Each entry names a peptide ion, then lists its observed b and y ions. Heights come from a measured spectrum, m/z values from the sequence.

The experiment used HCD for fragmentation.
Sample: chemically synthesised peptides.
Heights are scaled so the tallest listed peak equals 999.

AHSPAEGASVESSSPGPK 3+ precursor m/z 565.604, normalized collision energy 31
907.427  57 b10
887.447  131 y9
808.358  296 b9
788.378  999 y8
721.326  238 b8
659.336  708 y7
650.289  172 b7
593.268  129 b6
572.304  217 y6
485.272  151 y5
464.225  113 b5
404.683  84 b9 2+
398.240  290 y4
361.167  93 b8 2+
325.648  49 b7 2+
301.187  37 y3
296.135  85 b3
244.166  32 y2
209.103  81 b2
147.113  106 y1

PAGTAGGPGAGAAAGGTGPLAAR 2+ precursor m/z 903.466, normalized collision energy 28
1479.766  270 y19
1408.729  798 y18
1351.708  542 y17
1294.686  999 y16
1197.633  106 y15
1140.612  173 y14
1069.575  991 y13
1012.553  243 y12
1007.490  208 b14
941.516  549 y11
936.453  167 b13
870.479  438 y10
865.416  194 b12
854.940  126 y22 2+
819.421  351 y21 2+
799.442  547 y9
794.379  234 b11
742.421  127 y8
737.358  358 b10
704.868  152 y18 2+
676.357  151 y17 2+
666.321  92 b9
647.847  421 y16 2+
584.352  216 y6
527.330  109 y5
512.246  216 b7
455.225  126 b6
398.203  387 b5
327.166  234 b4
317.193  146 y3
246.156  177 y2
226.119  189 b3
175.119  254 y1
169.097  146 b2

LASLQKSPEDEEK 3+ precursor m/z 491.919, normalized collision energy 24
961.447  9 y8
833.352  26 y7
746.320  64 y6
728.430  12 b7
680.833  376 y12 2+
664.322  7 b12 2+
649.268  10 y5
645.315  999 y11 2+
601.799  58 y10 2+
599.801  10 b11 2+
545.257  88 y9 2+
520.225  15 y4
513.303  12 b5
481.227  39 y8 2+
417.180  18 y7 2+
405.198  11 y3
385.245  3 b4
373.664  54 y6 2+
364.719  20 b7 2+
276.155  23 y2
272.160  32 b3
185.128  219 b2
147.113  14 y1

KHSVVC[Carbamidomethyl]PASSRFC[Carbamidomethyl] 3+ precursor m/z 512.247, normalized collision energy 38
984.403  30 y8
824.372  916 y7
727.319  574 y6
711.361  130 b6
656.282  999 y5
569.250  219 y4
551.330  142 b5
492.705  20 y8 2+
482.218  86 y3
452.262  128 b4
412.690  119 y7 2+
404.710  28 b7 2+
356.184  70 b6 2+
353.193  56 b3
326.117  159 y2
276.169  26 b5 2+
266.161  214 b2
226.634  11 b4 2+
179.048  309 y1

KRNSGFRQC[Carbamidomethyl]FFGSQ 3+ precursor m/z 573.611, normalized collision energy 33
786.878  158 b13 2+
743.362  470 b12 2+
714.851  237 b11 2+
690.368  8 b6
641.317  272 b10 2+
567.783  76 b9 2+
487.768  23 b8 2+
486.278  9 b4
438.198  19 y4
423.738  22 b7 2+
291.130  44 y3
285.203  23 b2
272.154  10 b5 2+
234.108  240 y2
147.076  999 y1

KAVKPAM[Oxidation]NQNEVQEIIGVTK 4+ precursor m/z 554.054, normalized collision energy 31
986.588  50 y9
887.520  406 y8
856.471  50 b8
792.396  125 b14 2+
759.461  418 y7
736.391  54 y13 2+
727.875  102 b13 2+
663.845  242 b12 2+
630.419  203 y6
614.311  999 b11 2+
558.319  45 y10 2+
549.790  425 b10 2+
528.600  65 b14 3+
517.334  362 y5
492.768  182 b9 2+
444.263  59 y8 2+
442.899  36 b12 3+
428.739  121 b8 2+
427.303  89 b4
409.877  109 b11 3+
404.250  360 y4
366.862  54 b10 3+
347.229  41 y3
299.208  130 b3
248.160  199 y2
200.139  42 b2
147.113  204 y1

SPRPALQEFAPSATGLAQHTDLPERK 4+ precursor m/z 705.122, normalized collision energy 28
1364.728  9 y12
1194.627  22 b11
1194.623  22 y10
1193.611  11 b23 2+
1123.585  16 y9
1098.556  107 y20 2+
1097.574  185 b10
1034.526  24 y19 2+
1026.537  59 b9
995.527  25 y8
970.005  70 y18 2+
896.471  147 y17 2+
879.468  226 b8
860.952  999 y16 2+
858.468  24 y7
812.428  117 b16 2+
812.426  117 y15 2+
770.401  12 y21 3+
768.910  80 y14 2+
757.420  16 y6
750.426  77 b7
733.392  94 y13 2+
727.375  12 b14 2+
682.868  72 y12 2+
654.357  8 y11 2+
642.393  63 y5
641.333  11 b12 2+
622.367  93 b6
597.983  48 y17 3+
597.817  22 b11 2+
597.815  22 y10 2+
574.304  481 y16 3+
562.296  11 y9 2+
549.291  260 b10 2+
529.309  56 y4
513.772  213 b9 2+
509.283  35 b5
498.267  15 y8 2+
489.263  5 y13 3+
440.238  254 b8 2+
375.716  90 b7 2+
341.193  20 b3
321.700  5 y5 2+
311.687  6 b6 2+
303.214  16 y2
185.092  23 b2
147.113  7 y1

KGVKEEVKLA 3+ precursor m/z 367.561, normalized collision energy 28
816.483  54 y7
770.441  209 b7
688.388  75 y6
671.372  26 b6
559.345  109 y5
506.314  103 b9 2+
486.790  999 y9 2+
458.279  60 y8 2+
449.771  172 b8 2+
430.302  127 y4
413.287  65 b4
408.745  197 y7 2+
385.724  50 b7 2+
336.190  25 b6 2+
331.234  171 y3
285.192  124 b3
271.668  36 b5 2+
207.147  13 b4 2+
203.139  207 y2
186.124  21 b2

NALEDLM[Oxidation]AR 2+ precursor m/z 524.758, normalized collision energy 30
934.466  87 y8
863.429  749 y7
750.345  999 y6
621.302  481 y5
506.276  263 y4
467.737  85 y8 2+
432.218  118 y7 2+
393.191  82 y3
299.171  418 b3
246.156  89 y2
186.087  577 b2
175.119  202 y1

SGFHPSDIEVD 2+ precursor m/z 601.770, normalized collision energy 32
970.427  999 b9
841.384  386 b8
728.300  310 b7
485.717  24 b9 2+
429.188  256 b4
421.196  20 b8 2+
233.113  222 y2
134.045  192 y1

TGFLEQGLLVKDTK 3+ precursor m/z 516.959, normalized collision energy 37
1243.726  14 y11
1130.642  83 y10
1001.599  67 y9
873.540  265 y8
846.436  6 b8
816.519  60 y7
733.352  15 b7
724.411  19 y13 2+
703.435  262 y6
695.901  14 y12 2+
622.366  91 y11 2+
590.351  312 y5
565.824  66 y10 2+
501.303  62 y9 2+
491.282  387 y4
437.274  29 y8 2+
419.229  44 b4
408.763  11 y7 2+
363.187  275 y3
352.221  24 y6 2+
306.145  329 b3
295.679  9 y5 2+
248.160  999 y2
159.076  398 b2
147.113  309 y1

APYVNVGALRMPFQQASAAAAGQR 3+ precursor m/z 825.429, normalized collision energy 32
1302.655  70 y13
1153.595  260 y22 2+
1072.063  427 y21 2+
1058.534  81 y11
1022.529  856 y20 2+
1022.525  856 b20 2+
965.507  354 y19 2+
930.475  90 y10
915.973  999 y18 2+
915.970  999 b17 2+
887.462  115 y17 2+
851.944  110 y16 2+
802.417  223 y9
795.402  62 y15 2+
731.379  187 y8
644.347  115 y7
644.340  115 b6
573.310  137 y6
545.272  102 b5
502.273  56 y5
431.236  155 y4
431.229  155 b4
332.160  361 b3
175.119  181 y1
169.097  357 b2

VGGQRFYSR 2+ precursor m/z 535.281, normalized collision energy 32
913.464  475 y7
895.442  489 b8
808.410  280 b7
645.347  98 b6
572.283  627 y4
498.278  213 b5
485.746  230 y8 2+
457.236  175 y7 2+
425.214  221 y3
364.696  75 y5 2+
342.177  76 b4
262.151  175 y2
214.119  92 b3
175.119  999 y1
157.097  337 b2